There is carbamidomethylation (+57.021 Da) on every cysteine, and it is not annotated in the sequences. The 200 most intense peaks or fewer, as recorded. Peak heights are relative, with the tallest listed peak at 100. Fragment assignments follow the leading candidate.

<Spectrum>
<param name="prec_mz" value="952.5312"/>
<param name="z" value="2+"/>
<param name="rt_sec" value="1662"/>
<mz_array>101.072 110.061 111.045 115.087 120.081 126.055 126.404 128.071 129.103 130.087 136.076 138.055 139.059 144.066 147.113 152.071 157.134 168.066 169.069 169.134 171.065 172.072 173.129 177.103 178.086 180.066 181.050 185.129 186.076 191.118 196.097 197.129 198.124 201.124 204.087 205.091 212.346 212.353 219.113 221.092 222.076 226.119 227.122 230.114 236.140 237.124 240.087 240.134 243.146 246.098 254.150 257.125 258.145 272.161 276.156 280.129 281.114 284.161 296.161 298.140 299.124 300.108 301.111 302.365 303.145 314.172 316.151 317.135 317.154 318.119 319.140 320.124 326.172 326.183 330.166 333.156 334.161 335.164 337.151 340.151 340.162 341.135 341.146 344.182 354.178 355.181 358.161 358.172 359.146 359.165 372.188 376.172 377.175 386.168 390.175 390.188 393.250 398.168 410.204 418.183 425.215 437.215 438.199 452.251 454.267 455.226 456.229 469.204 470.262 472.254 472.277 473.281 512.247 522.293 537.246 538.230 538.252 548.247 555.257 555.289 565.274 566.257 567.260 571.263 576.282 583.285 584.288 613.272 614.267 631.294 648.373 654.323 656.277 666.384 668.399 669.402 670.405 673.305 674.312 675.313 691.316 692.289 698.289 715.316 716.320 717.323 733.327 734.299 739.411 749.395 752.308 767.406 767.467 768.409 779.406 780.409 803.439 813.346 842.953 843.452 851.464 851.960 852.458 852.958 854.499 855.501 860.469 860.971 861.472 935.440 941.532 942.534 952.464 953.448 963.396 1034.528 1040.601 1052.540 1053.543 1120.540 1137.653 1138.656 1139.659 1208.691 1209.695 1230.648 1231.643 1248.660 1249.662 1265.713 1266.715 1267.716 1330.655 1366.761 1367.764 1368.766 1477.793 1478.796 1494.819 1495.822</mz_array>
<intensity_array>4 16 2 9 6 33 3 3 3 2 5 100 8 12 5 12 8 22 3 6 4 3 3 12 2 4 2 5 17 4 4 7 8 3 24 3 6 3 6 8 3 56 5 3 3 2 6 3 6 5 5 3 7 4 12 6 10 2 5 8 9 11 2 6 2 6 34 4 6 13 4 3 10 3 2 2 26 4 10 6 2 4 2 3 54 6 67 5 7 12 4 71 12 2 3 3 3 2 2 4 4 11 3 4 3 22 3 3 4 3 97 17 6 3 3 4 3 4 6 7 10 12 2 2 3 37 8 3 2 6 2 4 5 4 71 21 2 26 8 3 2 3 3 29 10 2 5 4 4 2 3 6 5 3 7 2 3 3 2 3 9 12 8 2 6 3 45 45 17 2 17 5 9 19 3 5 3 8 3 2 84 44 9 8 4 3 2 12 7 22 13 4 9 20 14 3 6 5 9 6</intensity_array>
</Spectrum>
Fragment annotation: {"147.113": "y1", "276.156": "y2", "472.277": "y4", "668.399": "y6", "767.467": "y7", "854.499": "y8", "941.532": "y9", "1040.601": "y10", "1137.653": "y11", "1208.691": "y12", "1265.713": "y13", "1366.761": "y14", "1494.819": "y15", "860.469": "y17^2+", "185.129": "b2", "767.406": "b8", "129.103": "y1-H2O", "130.087": "y1-NH3", "258.145": "y2-H2O", "454.267": "y4-H2O", "1477.793": "y15-NH3", "851.464": "y17-H2O^2+", "851.960": "y17-NH3^2+", "749.395": "b8-H2O", "157.134": "a2", "739.411": "a8", "226.119": "internal GAP", "230.114": "internal TGA", "284.161": "internal PVS", "326.172": "internal PVE", "340.162": "internal QQT-H2O", "354.178": "internal PQQ", "358.172": "internal QQT", "393.250": "internal VPVP", "455.226": "internal PQQT", "470.262": "internal PVSSV", "512.247": "internal PQQTG", "522.293": "internal PVPVE", "583.285": "internal PQQTGA", "101.072": "Q immonium", "227.122": "internal GAP isotope", "355.181": "internal PQQ isotope", "456.229": "internal PQQT isotope", "473.281": "y4 isotope", "584.288": "internal PQQTGA isotope", "669.402": "y6 isotope", "670.405": "y6 2nd isotope", "768.409": "b8 isotope", "852.458": "y17-NH3^2+ isotope", "852.958": "y17-NH3^2+ 2nd isotope", "855.501": "y8 isotope", "860.971": "y17^2+ isotope", "861.472": "y17^2+ 2nd isotope", "942.534": "y9 isotope", "1138.656": "y11 isotope", "1139.659": "y11 2nd isotope", "1209.695": "y12 isotope", "1266.715": "y13 isotope", "1267.716": "y13 2nd isotope", "1367.764": "y14 isotope", "1368.766": "y14 2nd isotope", "1478.796": "y15-NH3 isotope", "1495.822": "y15 isotope"}
Hits:
1. AIPQQTGAPVSSVPVPVEK [secure]
Mods: none | Formula: C85H142N22O27 | Theoretical neutral mass: 1903.0415 Da | Precursor error: +3.3 ppm | Intensity explained: 46% | Stretches of unproven order: A1-I2, P3-Q4, P14-V15, P16-V17

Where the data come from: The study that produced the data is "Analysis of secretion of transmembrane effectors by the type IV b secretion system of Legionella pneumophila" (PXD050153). Taxon: Legionella pneumophila. For digestion, trypsin was used. Mass spectrometer: Q Exactive. Fragmentation method: HCD.